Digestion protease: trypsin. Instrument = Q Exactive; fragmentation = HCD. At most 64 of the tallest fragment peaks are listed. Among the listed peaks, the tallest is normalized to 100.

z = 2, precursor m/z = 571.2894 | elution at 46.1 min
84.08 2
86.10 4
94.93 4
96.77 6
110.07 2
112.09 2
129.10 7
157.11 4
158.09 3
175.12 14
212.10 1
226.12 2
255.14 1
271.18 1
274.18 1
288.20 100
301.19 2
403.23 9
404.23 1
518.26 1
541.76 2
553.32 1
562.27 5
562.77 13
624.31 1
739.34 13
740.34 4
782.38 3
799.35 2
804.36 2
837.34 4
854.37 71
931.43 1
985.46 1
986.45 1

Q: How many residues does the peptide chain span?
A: The peptide has 10 residues.

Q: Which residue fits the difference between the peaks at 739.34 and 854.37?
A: It works out to 115.03, which fits aspartate (D) (residue mass 115.03).

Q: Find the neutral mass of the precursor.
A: In daltons, 1140.564, from (m/z − 1.00728) × 2.

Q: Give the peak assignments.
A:
| m/z | ion |
|---|---|
| 175.12 | y1 +R |
| 288.20 | y2 +L |
| 403.23 | y3 +D |
| 518.26 | y4 +D |
| 985.46 | y9 |
| 739.34 | b7 |
| 854.37 | b8 +D |
| 157.11 | y1-H2O |
| 158.09 | y1-NH3 |
| 271.18 | y2-NH3 |
| 837.34 | b8-NH3 |
| 562.77 | parent-NH3^2 |
| 226.12 | int(PQ) |
| 86.10 | imm L/I |
| 112.09 | imm R-NH3 |

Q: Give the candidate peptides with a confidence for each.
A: RGPQQGDDLR (prob. 99%)

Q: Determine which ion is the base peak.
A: The peak at m/z 288.20 comes from y2, that is, the last 2 residues (LR), charge 1+.

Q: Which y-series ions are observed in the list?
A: y1, y2, y3, y4 and y9.

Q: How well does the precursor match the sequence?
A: The calculated m/z is 571.2891, so the error is +0.6 ppm.

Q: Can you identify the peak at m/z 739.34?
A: m/z 739.34 corresponds to b7, i.e. the first 7 residues (RGPQQGD), charge 1+.